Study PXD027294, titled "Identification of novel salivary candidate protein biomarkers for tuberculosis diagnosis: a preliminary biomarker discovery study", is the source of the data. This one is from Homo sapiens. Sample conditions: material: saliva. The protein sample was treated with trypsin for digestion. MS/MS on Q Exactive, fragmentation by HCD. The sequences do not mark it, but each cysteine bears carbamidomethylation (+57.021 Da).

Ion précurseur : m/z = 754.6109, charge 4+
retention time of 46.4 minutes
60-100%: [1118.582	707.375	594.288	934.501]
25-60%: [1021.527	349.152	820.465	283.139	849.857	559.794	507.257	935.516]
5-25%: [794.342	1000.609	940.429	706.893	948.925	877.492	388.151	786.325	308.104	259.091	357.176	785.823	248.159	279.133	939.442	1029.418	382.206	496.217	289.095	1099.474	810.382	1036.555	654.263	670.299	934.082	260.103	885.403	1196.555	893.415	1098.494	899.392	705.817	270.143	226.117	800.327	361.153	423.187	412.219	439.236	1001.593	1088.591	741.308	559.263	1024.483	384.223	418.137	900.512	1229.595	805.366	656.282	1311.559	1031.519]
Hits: {"VVVCQEHSCKPGQVCQPSGGILSCVTK isolated at M+1": "about even", "VVVCQEHSCKPGQ[Deamidated]VCQPSGGILSCVTK": "less likely", "VVVCQ[Deamidated]EHSCKPGQVCQPSGGILSCVTK": "less likely"}
Taxon: Homo sapiens
Observed mass: 3014.414 Da (M+1 peak)
Interpreted peaks (first sequence):
mz,ion
248.16,y2 +TK
507.26,y4 +CV
594.29,y5 +S
707.38,y6 +L
820.47,y7 +I
877.49,y8 +G
439.24,y8++
934.50,y9 +G
1021.53,y10 +S
1118.58,y11 +P
559.79,y11++
810.38,y22+++
939.44,b8
1099.47,b9 +C
948.93,b16++
1229.60,y12-NH3
940.43,b16-NH3++
226.12,QP internal
260.10,VC internal
283.14,PGQ internal
289.10,CQ internal
361.15,LSC internal
382.21,PGQV internal
412.22,PSGGI internal
418.14,CQE internal
670.30,PGQVCQ internal